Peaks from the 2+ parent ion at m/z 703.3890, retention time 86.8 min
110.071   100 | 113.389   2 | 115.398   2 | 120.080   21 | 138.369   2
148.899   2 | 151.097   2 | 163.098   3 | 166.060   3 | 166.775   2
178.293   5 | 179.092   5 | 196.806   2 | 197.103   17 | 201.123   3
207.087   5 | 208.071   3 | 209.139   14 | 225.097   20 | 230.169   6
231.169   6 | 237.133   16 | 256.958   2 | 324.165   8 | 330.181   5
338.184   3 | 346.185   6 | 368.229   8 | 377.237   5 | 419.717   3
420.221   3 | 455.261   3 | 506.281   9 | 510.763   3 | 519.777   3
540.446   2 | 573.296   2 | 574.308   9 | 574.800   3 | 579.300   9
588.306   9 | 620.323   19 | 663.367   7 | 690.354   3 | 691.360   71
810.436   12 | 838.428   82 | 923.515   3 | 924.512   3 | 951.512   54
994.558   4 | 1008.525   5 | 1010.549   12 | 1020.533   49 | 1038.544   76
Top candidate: (+229.16)-FENAFLSHVI [confident, 99%]
Modified residues: a TMT 6/10/11-plex tag on the N-terminus
Elemental formula: C64[13C]4H101N14[15N]O17
Mass error: +2.1 ppm
Share of listed intensity explained: 88%
Bond coverage: 8 of 9
From protein: ATP synthase F(1) complex subunit alpha, mitochondrial (Atp5f1a, Q03265)
Protein positions: 507-516
Neutral mass: 1404.763 Da
Specificity: one end was not made by the enzyme
Order not shown by the fragments: V9-I10
Marked peaks:
110.071 → imm H
838.428 → b(5)
1038.544 → b(7)
691.360 → b(4)
951.512 → b(6)
1020.533 → b(7)-H2O
120.080 → imm F
225.097 → internal SH
620.323 → b(3)
197.103 → internal SH-CO
237.133 → internal HV
209.139 → internal HV-CO
1010.549 → a(7)
810.436 → a(5)
579.300 → b(8)-H2O 2+
588.306 → b(8) 2+
506.281 → b(2)
324.165 → internal SHV
368.229 → y(3)
663.367 → a(4)
230.169 → tag ion
231.169 → y(2)
377.237 → b(1)
207.087 → internal SH-H2O
924.512 → a(6) M+1
455.261 → y(4)
923.515 → a(6)
338.184 → internal LSH
201.123 → internal LS

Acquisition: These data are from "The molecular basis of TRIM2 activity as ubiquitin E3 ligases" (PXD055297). The study's record names Homo sapiens and Mus musculus. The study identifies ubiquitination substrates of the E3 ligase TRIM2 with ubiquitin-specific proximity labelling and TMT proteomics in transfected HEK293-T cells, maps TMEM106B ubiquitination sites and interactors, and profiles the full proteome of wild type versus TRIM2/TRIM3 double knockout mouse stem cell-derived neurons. Digestion of the proteins employed trypsin. The experiment used HCD for fragmentation.